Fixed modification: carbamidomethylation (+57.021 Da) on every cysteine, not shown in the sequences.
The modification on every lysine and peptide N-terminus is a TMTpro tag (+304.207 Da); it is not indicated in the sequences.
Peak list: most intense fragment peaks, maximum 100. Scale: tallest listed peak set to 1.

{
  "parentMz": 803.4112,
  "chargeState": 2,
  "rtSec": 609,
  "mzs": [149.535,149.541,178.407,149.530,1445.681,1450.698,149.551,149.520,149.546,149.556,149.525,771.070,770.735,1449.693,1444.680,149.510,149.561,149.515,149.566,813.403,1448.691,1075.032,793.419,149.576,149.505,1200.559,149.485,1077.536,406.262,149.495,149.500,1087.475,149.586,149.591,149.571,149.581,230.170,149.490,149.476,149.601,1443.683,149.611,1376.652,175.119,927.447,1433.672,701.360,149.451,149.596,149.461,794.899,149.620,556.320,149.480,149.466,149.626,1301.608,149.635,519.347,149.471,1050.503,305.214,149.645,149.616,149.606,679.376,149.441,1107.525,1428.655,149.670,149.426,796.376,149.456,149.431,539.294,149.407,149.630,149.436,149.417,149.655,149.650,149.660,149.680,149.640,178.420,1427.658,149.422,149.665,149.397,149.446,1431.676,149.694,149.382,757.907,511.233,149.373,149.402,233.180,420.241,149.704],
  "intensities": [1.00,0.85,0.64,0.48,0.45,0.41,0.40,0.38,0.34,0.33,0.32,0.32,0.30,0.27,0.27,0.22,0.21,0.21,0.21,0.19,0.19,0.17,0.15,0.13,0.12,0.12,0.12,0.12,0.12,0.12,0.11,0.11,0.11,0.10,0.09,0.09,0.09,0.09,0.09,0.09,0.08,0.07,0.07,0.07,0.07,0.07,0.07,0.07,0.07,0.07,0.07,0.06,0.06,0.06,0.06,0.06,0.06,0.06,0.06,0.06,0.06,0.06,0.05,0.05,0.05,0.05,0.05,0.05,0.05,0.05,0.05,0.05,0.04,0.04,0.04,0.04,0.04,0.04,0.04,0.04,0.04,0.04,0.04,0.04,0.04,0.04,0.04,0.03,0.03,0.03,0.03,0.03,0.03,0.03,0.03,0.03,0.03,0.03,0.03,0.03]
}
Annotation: 813.403: y7 | 793.419: b4 | 1200.559: y10 | 406.262: b1 | 1087.475: y9 | 175.119: y1 | 927.447: y8 | 794.899: precursor-NH3²⁺ | 556.320: y5 | 519.347: b2 | 1050.503: b6 | 305.214: intact tag | 679.376: b3 | 1107.525: b7 | 796.376: y7-NH3 | 539.294: y5-NH3
Sequence: TICNPCGPVQR
Posterior probability: 85%
Also possible: something unlisted [15%]
Mods: only the fixed ones
Formula: C60[13C]7H113N19[15N]2O20S2
Calculated monoisotopic mass: 1604.8088 Da
Mass error: -0.6 ppm
Bond coverage: 7 of 10
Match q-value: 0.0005
Organism: Homo sapiens

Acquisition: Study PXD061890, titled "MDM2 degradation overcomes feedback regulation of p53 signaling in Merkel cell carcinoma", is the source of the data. Taxon: Homo sapiens. Proteins were proteolysed with trypsin. Spectra were recorded on Orbitrap Fusion Lumos using HCD fragmentation.